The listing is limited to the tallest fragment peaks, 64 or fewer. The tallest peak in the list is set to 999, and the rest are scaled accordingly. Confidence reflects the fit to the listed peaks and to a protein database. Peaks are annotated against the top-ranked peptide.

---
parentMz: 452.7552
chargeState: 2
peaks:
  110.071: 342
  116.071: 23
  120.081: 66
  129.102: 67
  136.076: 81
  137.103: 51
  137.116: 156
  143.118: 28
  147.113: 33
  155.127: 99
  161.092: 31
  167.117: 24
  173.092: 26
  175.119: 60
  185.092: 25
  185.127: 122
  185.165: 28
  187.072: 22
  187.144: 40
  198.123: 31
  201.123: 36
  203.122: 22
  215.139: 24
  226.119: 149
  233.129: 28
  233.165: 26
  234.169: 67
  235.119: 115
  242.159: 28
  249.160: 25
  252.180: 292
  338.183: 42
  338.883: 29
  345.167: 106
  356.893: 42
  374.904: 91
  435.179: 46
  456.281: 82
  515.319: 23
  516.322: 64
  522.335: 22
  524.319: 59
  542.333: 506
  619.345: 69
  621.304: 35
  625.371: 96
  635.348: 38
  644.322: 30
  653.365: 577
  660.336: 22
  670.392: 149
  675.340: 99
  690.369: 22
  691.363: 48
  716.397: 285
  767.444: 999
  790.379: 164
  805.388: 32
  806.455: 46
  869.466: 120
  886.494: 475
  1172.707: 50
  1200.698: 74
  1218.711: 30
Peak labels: 767.444 -> y(6) | 653.365 -> y(5)-NH3 | 542.333 -> y(4) | 110.071 -> imm(H) | 226.119 -> int(PQ) | 670.392 -> y(5) | 185.127 -> y(1) | 235.119 -> b(2) | 345.167 -> b(3)-H2O | 120.081 -> imm(F) | 524.319 -> y(4)-H2O | 198.123 -> int(PQ-CO) | 167.117 -> y(1)-H2O
Leading candidate: HPQPFLR(+10), 98%
Modifications: a heavy SILAC label on R7; Precursor mass error: +0.4 ppm; Matched intensity: 48%; Bond coverage: 4 of 6; From protein: Bifunctional glutamate/proline--tRNA ligase (EPRS1, P07814); Location: 1157-1163; Protein's organism: Homo sapiens; Order not fixed by the main ion series: P4-L6

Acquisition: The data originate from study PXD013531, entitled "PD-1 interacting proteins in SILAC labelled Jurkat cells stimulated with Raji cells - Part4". Derived from Homo sapiens. Sample conditions: strain: Jurkat T cells with heavy-labelled Raji B cells; material: PD-1-OST affinity-purified complexes from cell lysate; extract: Strep-Tactin affinity purification. Proteolysis: trypsin. For these measurements the instrument was Orbitrap Fusion Lumos. The peak lists were processed by MaxQuant, which moves fragments of known charge to their 1+ m/z.